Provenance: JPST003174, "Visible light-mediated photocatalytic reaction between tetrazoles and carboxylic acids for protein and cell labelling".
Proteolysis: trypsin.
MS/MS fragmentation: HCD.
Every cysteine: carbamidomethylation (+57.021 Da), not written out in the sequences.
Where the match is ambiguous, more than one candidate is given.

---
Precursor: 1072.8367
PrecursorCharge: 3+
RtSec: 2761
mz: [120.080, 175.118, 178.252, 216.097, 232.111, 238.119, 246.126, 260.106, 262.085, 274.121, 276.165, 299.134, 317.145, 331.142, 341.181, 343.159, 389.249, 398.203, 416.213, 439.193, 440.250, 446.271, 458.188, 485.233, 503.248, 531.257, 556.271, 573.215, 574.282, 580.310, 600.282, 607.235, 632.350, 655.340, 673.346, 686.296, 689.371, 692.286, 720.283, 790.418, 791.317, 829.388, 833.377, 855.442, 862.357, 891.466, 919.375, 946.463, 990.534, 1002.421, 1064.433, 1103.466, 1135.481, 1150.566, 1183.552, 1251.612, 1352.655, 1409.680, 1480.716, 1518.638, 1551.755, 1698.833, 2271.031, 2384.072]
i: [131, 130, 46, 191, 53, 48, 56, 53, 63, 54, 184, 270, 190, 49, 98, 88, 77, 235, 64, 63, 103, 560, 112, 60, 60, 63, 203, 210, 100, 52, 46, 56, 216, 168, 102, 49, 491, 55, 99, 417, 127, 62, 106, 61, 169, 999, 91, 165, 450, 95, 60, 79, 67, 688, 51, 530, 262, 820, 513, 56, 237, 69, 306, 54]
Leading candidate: SQTVSAVCLPSASDDFAAGTTCVTTGWGLTR
Confidence: 0.99
Other possibilities: none found
Mass error: +0.6 ppm
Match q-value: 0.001
Residues whose order the peaks leave open: S1-Q2, P10-D15
Fragment ions:
| m/z | ion |
|---|---|
| 891.466 | y8 |
| 1409.680 | y13 |
| 1150.566 | y10 |
| 446.271 | y4 |
| 1251.612 | y11 |
| 1480.716 | y14 |
| 689.371 | y6 |
| 990.534 | y9 |
| 790.418 | y7 |
| 2271.031 | y22 |
| 299.134 | b3-H2O |
| 1352.655 | y12 |
| 1551.755 | y15 |
| 398.203 | b4-H2O |
| 632.350 | y5 |
| 573.215 | int PSASDD |
| 556.271 | b6-H2O |
| 216.097 | b2 |
| 317.145 | b3 |
| 276.165 | y2 |
| 655.340 | b7-H2O |
| 946.463 | b9 |
| 120.080 | imm F |
| 175.118 | y1 |
| 458.188 | int PSASD |
| 833.377 | b8 |
| 673.346 | b7 |
| 574.282 | b6 |
| 343.159 | int PSAS |
| 389.249 | y3 |
| 1698.833 | y16 |
| 416.213 | b4 |
| 262.085 | int TC |
| 485.233 | b5-H2O |
| 503.248 | b5 |
| 246.126 | int CL-CO |
| 274.121 | int CL |
| 232.111 | int VC-CO |
| 260.106 | int VC |
| 1183.552 | y23-H2O(2+) |
| 331.142 | int AVC |